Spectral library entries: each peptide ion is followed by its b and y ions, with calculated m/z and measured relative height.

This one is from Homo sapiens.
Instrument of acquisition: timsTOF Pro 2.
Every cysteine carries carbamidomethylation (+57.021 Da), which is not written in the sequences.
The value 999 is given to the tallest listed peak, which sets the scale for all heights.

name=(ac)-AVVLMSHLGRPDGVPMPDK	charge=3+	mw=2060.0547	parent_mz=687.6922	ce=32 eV
Peak,Mass,intensity,assignment
1,262.140,393,y2
2,312.192,426,b3
3,359.193,168,y3
4,425.276,450,b4
5,587.286,369,y5
6,643.348,303,b6
7,659.850,454,b12^2+
8,688.361,999,b13^2+
9,709.864,577,y13^2+
10,737.895,418,b14^2+
11,753.380,758,y14^2+
12,818.900,594,y15^2+
13,851.942,459,b16^2+
14,875.442,487,y16^2+
15,893.491,225,b8
16,924.977,635,y17^2+
17,957.982,725,b18^2+

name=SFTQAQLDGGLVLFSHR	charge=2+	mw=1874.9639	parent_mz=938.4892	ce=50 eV
Peak,Mass,intensity,assignment
1,312.178,549,y2
2,399.210,725,y3
3,464.214,900,b4
4,535.251,366,b5
5,546.278,640,y4
6,659.362,760,y5
7,663.310,837,b6
8,758.431,626,y6
9,776.394,492,b7
10,928.536,436,y8
11,948.442,415,b9
12,985.558,999,y9
13,1100.585,478,y10
14,1213.669,450,y11
15,1341.727,197,y12
16,1412.765,697,y13

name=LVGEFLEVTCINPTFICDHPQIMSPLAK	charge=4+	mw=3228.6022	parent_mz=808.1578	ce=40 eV
Peak,Mass,intensity,assignment
1,213.160,157,b2
2,399.224,648,b4
3,428.287,417,y4
4,515.319,333,y5
5,546.292,362,b5
6,561.310,212,y10^2+
7,646.359,176,y6
8,659.376,362,b6
9,698.839,274,y12^2+
10,755.381,380,y13^2+
11,759.443,315,y7
12,788.419,483,b7
13,828.915,999,y14^2+
14,879.439,307,y15^2+
15,887.487,509,b8
16,887.502,194,y8
17,927.966,984,y16^2+
18,984.555,326,y9
19,984.987,271,y17^2+
20,988.535,157,b9
21,1041.529,260,y18^2+
22,1121.545,187,y19^2+
23,1121.614,187,y10
24,1172.061,252,b20^2+
25,1396.671,230,y12
26,1509.755,344,y13

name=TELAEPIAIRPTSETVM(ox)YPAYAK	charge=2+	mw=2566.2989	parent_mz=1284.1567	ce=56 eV
Peak,Mass,intensity,assignment
1,549.303,773,y5
2,712.366,973,y6
3,825.435,478,b8
4,859.402,625,y7
5,1059.518,999,y9